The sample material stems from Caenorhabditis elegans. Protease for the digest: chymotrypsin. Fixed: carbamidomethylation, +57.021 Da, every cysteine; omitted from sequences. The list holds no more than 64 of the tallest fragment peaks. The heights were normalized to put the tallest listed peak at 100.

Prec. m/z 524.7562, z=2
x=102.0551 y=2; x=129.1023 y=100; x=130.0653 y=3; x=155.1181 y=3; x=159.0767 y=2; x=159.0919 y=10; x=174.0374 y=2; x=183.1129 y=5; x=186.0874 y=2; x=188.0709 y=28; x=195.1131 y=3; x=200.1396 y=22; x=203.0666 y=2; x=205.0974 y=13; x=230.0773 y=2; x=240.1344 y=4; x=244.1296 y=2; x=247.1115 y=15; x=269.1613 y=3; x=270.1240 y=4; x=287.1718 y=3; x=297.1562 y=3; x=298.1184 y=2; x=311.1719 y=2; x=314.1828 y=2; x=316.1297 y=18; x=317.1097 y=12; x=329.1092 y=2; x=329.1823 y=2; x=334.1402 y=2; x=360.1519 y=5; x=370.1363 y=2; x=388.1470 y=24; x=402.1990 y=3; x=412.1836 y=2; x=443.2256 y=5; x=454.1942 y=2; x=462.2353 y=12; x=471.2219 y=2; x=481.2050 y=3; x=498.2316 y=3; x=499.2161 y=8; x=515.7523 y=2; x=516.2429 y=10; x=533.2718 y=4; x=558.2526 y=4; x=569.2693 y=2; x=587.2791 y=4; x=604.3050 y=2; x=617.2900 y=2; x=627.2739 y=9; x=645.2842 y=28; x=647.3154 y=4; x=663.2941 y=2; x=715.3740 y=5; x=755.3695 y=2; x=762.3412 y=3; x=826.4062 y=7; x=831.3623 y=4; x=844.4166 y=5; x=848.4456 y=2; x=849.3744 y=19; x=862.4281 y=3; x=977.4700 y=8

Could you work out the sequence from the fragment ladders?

A neutral mass of 1047.498 Da follows from the precursor at m/z 524.7562 with charge 2+.

y ions read from the C-terminal end; the starting point is water plus a proton (19.018):
y1 205.0974: +186.0796 = W
y2 334.1402: +129.0428 = E
y3 462.2353: +128.0951 = K
y4 533.2718: +71.0365 = A
y5 647.3154: +114.0436 = N
y6 762.3412: +115.0258 = D
y7 849.3744: +87.0332 = S
y8 977.4700: +128.0956 = K
Remaining mass between the last y ion and MH+: 71.04 = A

b series, read from the N-terminus, starting from a proton (1.007):
b2 200.1396: +199.1323 = a gap (could be A + K, in either order)
b3 287.1718: +87.0322 = S
b4 402.1990: +115.0272 = D
b5 516.2429: +114.0439 = N
b6 587.2791: +71.0362 = A
b7 715.3740: +128.0949 = K
b8 844.4166: +129.0426 = E
How far from the last b ion to MH+ minus water? 186.08 = W

The peptide in the match is AKSDNAKEW, at 1047.499 Da by calculation.

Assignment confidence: confident, 99%
Marked peaks:
205.0974 → y1 +W
334.1402 → y2 +E
462.2353 → y3 +K
533.2718 → y4 +A
647.3154 → y5 +N
762.3412 → y6 +D
849.3744 → y7 +S
977.4700 → y8 +K
200.1396 → b2 +AK
287.1718 → b3 +S
402.1990 → b4 +D
516.2429 → b5 +N
587.2791 → b6 +A
715.3740 → b7 +K
844.4166 → b8 +E
316.1297 → y2-H2O
831.3623 → y7-H2O
183.1129 → b2-NH3
269.1613 → b3-H2O
498.2316 → b5-H2O
499.2161 → b5-NH3
569.2693 → b6-H2O
826.4062 → b8-H2O
515.7523 → parent-H2O^2
311.1719 → internal-AKE-H2O
314.1828 → internal-NAK
317.1097 → internal-SDN
329.1823 → internal-AKE
388.1470 → internal-SDNA
443.2256 → internal-NAKE
102.0551 → immonium E
159.0919 → immonium W